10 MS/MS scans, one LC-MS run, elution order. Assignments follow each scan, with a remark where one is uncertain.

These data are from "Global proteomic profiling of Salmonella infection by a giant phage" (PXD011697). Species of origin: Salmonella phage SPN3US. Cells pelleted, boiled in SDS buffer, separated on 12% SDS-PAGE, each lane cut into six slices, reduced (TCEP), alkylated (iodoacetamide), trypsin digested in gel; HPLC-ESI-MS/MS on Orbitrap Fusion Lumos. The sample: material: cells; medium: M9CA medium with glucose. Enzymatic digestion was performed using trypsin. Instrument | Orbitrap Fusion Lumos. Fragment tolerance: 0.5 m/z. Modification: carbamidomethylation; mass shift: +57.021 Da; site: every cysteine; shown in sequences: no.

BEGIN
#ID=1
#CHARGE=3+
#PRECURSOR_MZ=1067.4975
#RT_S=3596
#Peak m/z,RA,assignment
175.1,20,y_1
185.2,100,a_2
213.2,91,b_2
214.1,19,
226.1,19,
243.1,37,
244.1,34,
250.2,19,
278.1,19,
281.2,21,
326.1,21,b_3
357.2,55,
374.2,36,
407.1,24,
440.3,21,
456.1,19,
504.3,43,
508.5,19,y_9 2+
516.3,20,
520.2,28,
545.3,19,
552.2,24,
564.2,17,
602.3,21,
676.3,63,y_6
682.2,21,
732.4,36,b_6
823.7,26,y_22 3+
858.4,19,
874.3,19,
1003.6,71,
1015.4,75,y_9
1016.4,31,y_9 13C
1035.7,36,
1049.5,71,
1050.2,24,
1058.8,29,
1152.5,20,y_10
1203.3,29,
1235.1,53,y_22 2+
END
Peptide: LVIENYPQGESEMVTM(ox)PNHPNKPEMGSR
Reliability: 0.50
Could also be: LVIENYPQGESEM(ox)VTMPNHPNKPEMGSR - 0.35

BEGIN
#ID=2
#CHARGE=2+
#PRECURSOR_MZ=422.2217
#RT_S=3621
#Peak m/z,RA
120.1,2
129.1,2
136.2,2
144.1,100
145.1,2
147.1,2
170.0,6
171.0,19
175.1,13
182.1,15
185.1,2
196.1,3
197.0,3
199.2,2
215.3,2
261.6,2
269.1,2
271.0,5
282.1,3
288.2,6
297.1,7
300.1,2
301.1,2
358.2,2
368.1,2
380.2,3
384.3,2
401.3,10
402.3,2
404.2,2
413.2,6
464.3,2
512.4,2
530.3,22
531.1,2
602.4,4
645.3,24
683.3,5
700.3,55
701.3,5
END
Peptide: unknown

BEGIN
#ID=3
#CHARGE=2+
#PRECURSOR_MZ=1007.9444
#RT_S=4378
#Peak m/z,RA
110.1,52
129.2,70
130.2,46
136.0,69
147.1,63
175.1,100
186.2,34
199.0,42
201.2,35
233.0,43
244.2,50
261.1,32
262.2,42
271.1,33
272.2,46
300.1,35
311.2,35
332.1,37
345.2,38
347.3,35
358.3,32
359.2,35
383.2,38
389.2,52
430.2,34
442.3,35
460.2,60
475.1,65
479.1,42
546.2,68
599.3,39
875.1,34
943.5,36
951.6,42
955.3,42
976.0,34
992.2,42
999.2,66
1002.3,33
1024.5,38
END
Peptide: no reliable match

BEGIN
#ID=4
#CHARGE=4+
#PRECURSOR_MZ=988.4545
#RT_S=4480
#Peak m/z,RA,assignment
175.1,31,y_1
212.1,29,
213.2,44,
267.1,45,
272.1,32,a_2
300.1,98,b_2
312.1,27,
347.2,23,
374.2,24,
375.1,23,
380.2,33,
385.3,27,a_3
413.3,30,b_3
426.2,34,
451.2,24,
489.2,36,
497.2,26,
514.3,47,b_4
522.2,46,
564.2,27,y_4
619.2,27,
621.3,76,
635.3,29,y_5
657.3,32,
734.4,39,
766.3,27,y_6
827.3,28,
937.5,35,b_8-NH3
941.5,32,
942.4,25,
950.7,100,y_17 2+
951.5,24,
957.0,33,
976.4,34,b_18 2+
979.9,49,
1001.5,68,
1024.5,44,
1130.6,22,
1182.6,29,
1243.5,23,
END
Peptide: LWLTPSQQTDGINPDVNATPGGYNSVSDEQMANQM(ox)R
Reliability: 0.55
Could also be: LWLTPSQQTDGINPDVNATPGGYNSVSDEQM(ox)ANQMR - 0.05; anything else - 0.40

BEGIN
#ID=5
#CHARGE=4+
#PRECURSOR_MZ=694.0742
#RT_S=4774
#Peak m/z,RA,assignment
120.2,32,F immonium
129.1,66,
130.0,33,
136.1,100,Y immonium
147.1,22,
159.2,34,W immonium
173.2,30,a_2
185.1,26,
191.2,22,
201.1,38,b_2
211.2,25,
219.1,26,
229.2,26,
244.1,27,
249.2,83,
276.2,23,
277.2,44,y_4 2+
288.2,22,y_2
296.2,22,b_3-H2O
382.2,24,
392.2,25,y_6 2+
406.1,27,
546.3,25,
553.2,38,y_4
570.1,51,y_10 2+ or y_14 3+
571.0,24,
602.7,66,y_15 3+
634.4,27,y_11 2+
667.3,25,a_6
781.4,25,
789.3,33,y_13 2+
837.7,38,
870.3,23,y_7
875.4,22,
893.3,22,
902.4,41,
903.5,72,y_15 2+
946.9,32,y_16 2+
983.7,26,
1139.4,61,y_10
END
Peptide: LSIM(ox)AYWSPMYFKPGDSDDHQLR
Reliability: 0.90
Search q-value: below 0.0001

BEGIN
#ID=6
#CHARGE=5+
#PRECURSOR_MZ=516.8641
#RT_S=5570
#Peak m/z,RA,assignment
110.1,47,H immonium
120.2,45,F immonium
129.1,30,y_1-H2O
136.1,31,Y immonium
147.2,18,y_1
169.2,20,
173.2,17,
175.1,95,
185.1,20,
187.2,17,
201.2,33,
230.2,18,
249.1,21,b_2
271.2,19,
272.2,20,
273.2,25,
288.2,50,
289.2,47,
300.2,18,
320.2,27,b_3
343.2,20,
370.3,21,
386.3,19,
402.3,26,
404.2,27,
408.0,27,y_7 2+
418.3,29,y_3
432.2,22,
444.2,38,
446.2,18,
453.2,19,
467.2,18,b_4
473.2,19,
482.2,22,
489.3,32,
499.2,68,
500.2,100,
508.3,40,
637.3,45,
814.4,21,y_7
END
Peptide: TM(ox)AFLTSTFHYLLSHPAIDDRK
Reliability: 0.90
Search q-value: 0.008

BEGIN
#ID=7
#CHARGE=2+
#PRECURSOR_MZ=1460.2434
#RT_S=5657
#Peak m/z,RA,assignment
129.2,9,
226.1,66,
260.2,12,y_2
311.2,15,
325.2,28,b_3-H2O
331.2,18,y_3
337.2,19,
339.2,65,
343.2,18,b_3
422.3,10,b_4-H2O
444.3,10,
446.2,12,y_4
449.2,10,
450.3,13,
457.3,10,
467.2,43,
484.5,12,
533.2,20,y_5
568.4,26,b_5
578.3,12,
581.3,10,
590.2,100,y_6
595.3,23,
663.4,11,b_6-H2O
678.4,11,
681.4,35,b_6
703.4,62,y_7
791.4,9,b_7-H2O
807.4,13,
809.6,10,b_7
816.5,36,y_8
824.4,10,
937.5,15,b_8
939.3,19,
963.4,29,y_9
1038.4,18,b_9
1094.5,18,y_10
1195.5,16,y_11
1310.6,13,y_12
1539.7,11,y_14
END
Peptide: ITQPQIQQTQDVTQDTMFLLGSDALK
Reliability: 0.99
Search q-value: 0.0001

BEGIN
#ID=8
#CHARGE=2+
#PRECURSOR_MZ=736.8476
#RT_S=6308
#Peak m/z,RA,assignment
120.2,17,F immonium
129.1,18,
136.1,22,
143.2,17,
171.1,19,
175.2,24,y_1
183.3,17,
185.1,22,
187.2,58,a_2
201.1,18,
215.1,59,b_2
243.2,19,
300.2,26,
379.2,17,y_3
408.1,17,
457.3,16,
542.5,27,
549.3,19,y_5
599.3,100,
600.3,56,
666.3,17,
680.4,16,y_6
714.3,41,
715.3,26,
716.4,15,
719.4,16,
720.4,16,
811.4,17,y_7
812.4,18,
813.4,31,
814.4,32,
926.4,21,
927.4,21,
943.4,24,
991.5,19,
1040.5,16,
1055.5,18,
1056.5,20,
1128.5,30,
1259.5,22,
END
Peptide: TLMGQMMMGIFGR
Reliability: 0.99
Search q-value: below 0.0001

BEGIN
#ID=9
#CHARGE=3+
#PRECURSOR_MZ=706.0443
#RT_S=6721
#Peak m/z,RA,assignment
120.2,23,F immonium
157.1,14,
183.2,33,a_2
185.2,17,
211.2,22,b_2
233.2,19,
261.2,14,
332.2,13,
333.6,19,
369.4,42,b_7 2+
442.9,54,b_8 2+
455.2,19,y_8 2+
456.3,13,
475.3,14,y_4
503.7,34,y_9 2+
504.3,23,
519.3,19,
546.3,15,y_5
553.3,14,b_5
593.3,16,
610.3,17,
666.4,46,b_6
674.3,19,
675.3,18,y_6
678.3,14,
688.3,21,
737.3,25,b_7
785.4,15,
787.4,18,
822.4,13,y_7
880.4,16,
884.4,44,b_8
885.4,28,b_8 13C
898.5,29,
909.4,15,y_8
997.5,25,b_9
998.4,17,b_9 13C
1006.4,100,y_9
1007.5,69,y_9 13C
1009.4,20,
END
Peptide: PIPNMLAM(ox)LLPSFEATNLK
Reliability: 0.99
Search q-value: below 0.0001

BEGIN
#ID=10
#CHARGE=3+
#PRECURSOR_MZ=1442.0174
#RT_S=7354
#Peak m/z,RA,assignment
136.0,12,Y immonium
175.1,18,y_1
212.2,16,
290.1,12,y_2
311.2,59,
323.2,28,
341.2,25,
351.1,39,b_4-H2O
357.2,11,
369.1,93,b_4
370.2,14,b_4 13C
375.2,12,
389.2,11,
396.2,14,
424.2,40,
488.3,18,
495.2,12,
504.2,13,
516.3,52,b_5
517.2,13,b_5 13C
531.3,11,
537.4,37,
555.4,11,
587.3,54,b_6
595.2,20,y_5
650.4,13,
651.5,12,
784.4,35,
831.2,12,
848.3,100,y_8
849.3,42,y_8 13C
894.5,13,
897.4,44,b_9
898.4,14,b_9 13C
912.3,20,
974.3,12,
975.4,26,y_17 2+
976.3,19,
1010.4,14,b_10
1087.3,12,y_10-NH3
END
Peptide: (pyro)-QASVFAPNVLILDQNMTPSAFFPSSYFTYQQPGVM(ox)SADR
Reliability: 0.90
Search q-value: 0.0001